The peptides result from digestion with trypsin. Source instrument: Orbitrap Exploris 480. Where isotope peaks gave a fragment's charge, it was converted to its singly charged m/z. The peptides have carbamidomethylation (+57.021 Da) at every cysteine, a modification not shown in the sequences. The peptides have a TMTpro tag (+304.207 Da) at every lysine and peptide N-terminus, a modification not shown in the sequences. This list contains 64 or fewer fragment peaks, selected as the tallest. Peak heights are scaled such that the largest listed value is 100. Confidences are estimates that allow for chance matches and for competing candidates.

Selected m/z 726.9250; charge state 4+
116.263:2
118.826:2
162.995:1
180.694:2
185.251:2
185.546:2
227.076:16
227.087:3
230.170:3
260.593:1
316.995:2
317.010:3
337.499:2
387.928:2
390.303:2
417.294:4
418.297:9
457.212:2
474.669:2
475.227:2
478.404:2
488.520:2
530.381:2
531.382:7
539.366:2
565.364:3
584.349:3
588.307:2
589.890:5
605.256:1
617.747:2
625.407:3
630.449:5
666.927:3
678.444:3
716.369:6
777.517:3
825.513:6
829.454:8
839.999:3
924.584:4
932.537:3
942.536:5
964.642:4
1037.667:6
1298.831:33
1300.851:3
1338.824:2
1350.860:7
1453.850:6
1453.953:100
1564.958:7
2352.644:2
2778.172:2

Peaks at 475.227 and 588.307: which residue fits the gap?
The residue mass of leucine or isoleucine (L/I) is 113.084, which matches the gap of 113.080.

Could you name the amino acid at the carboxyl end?
R, arginine.

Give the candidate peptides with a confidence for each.
* NKILTATVDNANVLLQIDNAR (99%)

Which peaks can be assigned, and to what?
475.227 is y(4) | 588.307 is y(5) | 716.369 is y(6) | 829.454 is y(7) | 942.536 is y(8) | 964.642 is b(3) | 539.366 is b(4)²⁺ | 589.890 is b(5)²⁺ | 625.407 is b(6)²⁺ | 1350.860 is b(7) | 1564.958 is b(9) | 839.999 is b(10)²⁺ | 932.537 is b(12)²⁺ | 457.212 is y(4)-H2O | 666.927 is b(7)-H2O²⁺